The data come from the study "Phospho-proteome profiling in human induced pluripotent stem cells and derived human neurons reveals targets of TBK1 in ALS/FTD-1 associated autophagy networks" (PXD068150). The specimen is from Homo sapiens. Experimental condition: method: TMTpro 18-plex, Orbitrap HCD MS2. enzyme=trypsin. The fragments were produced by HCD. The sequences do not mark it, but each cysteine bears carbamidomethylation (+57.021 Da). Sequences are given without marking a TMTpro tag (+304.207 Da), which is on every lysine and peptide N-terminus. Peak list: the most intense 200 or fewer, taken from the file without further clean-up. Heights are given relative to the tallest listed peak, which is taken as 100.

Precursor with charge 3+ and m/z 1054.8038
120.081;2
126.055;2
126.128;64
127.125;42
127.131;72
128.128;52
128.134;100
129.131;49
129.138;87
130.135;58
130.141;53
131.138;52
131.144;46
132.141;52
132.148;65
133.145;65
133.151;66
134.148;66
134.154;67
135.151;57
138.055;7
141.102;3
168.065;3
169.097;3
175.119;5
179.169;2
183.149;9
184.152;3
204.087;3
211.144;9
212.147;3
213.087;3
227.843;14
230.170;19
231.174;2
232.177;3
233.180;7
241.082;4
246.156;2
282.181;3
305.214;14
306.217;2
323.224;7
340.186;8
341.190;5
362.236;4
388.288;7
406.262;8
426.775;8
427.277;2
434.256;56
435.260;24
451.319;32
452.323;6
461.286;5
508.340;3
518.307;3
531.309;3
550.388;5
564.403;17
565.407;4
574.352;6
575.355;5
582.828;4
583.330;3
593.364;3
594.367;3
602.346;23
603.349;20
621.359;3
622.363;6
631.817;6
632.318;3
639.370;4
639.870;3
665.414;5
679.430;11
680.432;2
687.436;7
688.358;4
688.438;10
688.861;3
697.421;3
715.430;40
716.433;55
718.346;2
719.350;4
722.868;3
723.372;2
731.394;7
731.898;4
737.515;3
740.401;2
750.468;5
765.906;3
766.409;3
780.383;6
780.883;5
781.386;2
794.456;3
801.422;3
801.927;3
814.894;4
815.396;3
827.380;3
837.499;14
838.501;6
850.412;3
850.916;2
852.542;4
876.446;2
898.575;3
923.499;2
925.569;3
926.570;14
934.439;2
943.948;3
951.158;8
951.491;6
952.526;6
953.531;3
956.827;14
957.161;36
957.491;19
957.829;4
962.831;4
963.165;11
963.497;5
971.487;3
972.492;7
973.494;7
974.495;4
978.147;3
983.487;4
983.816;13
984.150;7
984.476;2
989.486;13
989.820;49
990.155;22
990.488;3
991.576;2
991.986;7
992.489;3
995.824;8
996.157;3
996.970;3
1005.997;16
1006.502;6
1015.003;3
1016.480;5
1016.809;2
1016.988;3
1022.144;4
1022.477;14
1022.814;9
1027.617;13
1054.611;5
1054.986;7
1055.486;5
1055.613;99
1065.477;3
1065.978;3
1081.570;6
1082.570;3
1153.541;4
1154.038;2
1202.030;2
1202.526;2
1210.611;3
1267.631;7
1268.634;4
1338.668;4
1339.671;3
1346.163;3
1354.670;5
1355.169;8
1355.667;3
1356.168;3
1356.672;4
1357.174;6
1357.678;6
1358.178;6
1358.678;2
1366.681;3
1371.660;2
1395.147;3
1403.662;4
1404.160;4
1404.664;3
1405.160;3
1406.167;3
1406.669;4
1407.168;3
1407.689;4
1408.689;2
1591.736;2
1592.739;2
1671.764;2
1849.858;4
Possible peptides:
#1 KDS(ph)NELS(ph)DS(ph)AGEEDSADLK (99%)
Monoisotopic mass: 3161.3913 Da
Explained intensity: 56%
Bonds covered: 14 of 18
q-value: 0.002
Observed mass: 3161.390 Da
Marked peaks: 126.128 = reporter, 127.125 = reporter, 127.131 = reporter, 128.128 = reporter, 128.134 = reporter, 129.131 = reporter, 129.138 = reporter, 130.135 = reporter, 130.141 = reporter, 131.138 = reporter, 131.144 = reporter, 132.141 = reporter, 132.148 = reporter, 133.145 = reporter, 133.151 = reporter, 134.148 = reporter, 134.154 = reporter, 135.151 = reporter, 305.214 = whole tag, 306.217 = whole tag isotope, 426.775 = b2++, 427.277 = b2++ isotope, 451.319 = y1, 452.323 = y1 isotope, 461.286 = b3-H3PO4++, 518.307 = b4-H3PO4++, 564.403 = y2, 565.407 = y2 isotope, 582.828 = b5-H3PO4++, 583.330 = b5-H3PO4++ isotope, 631.817 = b5++, 632.318 = b5++ isotope, 639.370 = b6-H3PO4++, 639.870 = b6-H3PO4++ isotope, 679.430 = y3, 680.432 = y3 isotope, 688.358 = b6++, 688.861 = b6++ isotope, 722.868 = b7-H3PO4++, 723.372 = b7-H3PO4++ isotope, 737.515 = b1, 750.468 = y4, 780.383 = b8-H3PO4++, 780.883 = b8-H3PO4++ isotope, 781.386 = b8-H3PO4++ 2nd isotope, 837.499 = y5, 838.501 = y5 isotope, 852.542 = b2, 952.526 = y6, 953.531 = y6 isotope, 1022.144 = parent-H3PO4+++, 1081.570 = y7, 1082.570 = y7 isotope, 1210.611 = y8, 1267.631 = y9, 1268.634 = y9 isotope, 1338.668 = y10, 1339.671 = y10 isotope, 1407.689 = y11-H3PO4, 1408.689 = y11-H3PO4 isotope